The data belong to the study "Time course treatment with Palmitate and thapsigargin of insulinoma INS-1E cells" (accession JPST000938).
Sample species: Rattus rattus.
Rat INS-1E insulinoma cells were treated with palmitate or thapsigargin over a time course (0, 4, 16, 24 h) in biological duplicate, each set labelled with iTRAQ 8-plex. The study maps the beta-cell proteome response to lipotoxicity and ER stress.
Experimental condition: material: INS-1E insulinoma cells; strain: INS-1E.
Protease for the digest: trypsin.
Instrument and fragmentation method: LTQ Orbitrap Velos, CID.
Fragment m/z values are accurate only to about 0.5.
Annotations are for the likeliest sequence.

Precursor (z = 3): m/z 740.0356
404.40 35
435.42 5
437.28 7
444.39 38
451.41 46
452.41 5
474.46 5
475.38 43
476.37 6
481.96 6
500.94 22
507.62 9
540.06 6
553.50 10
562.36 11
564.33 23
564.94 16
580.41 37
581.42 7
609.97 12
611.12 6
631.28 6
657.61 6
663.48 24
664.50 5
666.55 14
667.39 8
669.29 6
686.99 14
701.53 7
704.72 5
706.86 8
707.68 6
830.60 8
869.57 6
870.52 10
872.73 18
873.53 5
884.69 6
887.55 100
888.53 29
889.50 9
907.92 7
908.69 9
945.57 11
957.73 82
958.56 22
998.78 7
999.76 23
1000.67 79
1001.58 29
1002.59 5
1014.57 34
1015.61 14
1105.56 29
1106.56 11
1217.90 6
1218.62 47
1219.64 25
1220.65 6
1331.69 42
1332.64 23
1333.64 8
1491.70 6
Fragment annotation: 451.41 (y1 +K[+304.2054]) | 580.41 (y2 +E) | 887.55 (y4 +C[+57.0215]M[+15.9949]) | 444.39 (y4²⁺) | 1000.67 (y5 +I) | 500.94 (y5²⁺) | 872.73 (y11²⁺) | 907.92 (y12²⁺ +A) | 404.40 (b1 +[+304.2054]-V) | 475.38 (b2 +A) | 701.53 (b4 +PE) | 830.60 (b5 +E) | 945.57 (b6 +D) | 1105.56 (b7 +C[+57.0215]) | 553.50 (b7²⁺) | 1218.62 (b8 +I) | 609.97 (b8²⁺) | 1331.69 (b9 +I) | 666.55 (b9²⁺) | 1491.70 (b10 +C[+57.0215]) | 884.69 (b12²⁺ +M[+15.9949]E) | 562.36 (y2-H2O) | 869.57 (y4-H2O) | 870.52 (y4-NH3) | 657.61 (b9-H2O²⁺) | 452.41 (y1 13C) | 476.37 (b2 13C) | 581.42 (y2 13C) | 888.53 (y4 13C) | 1001.58 (y5 13C) | 1106.56 (b7 13C) | 1219.64 (b8 13C) | 1332.64 (b9 13C)
Possible peptides:
- [+304.2054]-VAPEEDC[+57.0215]IIC[+57.0215]M[+15.9949]EK[+304.2054] (confident, 99%)
Elemental formula: C79[13C]14H156N22[15N]2O31S3
Calculated monoisotopic mass: 2217.0941 Da
Mass error: -4.1 ppm
Intensity explained: 66%
From protein: E3 ubiquitin-protein ligase (Dtx2, A6J094)
Position in protein: 403-415